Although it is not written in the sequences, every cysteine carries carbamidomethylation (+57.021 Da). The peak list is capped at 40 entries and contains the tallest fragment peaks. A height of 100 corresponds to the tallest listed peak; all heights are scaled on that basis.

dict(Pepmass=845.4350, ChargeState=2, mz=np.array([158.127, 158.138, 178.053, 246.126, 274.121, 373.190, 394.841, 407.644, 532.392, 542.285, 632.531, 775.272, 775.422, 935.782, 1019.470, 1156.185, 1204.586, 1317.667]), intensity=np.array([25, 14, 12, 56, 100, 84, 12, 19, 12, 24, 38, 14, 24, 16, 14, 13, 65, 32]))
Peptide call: CLVLGNSAVSVEQWK (prob. 0.60)
Ions assigned: 1204.586 = y11, 1317.667 = y12, 274.121 = b2, 373.190 = b3, 246.126 = a2

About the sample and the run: This sample is of Homo sapiens origin. The sample: strain: HEK293; material: nuclear extract; extract: biotinylated RNA oligonucleotide pull-down. Peptides were produced with trypsin as the protease. Acquisition instrument: Q Exactive. The peak lists were processed by MaxQuant, which moves fragments of known charge to their 1+ m/z.